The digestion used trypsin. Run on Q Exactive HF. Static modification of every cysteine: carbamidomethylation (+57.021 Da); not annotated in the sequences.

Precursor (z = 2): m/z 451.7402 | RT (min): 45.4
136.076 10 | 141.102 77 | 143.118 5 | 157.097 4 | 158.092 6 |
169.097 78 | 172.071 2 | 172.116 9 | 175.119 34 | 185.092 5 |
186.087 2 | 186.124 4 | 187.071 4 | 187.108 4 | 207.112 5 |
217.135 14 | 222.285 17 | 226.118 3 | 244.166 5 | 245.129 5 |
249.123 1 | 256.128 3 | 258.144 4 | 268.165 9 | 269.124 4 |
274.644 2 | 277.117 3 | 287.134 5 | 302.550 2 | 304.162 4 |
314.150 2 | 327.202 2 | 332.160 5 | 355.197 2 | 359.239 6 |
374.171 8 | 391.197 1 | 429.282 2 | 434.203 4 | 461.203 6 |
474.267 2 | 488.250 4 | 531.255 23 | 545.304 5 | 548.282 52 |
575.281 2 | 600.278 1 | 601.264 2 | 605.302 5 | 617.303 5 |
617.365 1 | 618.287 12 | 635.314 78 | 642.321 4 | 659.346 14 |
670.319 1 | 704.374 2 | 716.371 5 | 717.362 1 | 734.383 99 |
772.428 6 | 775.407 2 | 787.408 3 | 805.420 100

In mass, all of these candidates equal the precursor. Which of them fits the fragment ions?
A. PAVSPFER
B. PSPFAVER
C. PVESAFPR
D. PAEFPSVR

PAVSPFER, choice A.

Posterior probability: 0.99
Annotation: a2 (141.102); SP-CO internal (157.097); y1-NH3 (158.092); b2 (169.097); y1 (175.119); SP internal (185.092); VS internal (187.108); PF-CO internal (217.135); PF internal (245.129); FE-CO internal (249.123); AVS internal (258.144); b3 (268.165); y4 2+ (274.644); FE internal (277.117); y2-NH3 (287.134); y2 (304.162); SPF-H2O internal (314.150); a4 (327.202); SPF internal (332.160); b4 (355.197); PFE internal (374.171); y3-NH3 (434.203); SPFE internal (461.203); y4-NH3 (531.255); y4 (548.282); y5-H2O (617.303); y5-NH3 (618.287); y5 (635.314); y6-H2O (716.371); y6-NH3 (717.362); y6 (734.383); y7-H2O (787.408); y7 (805.420)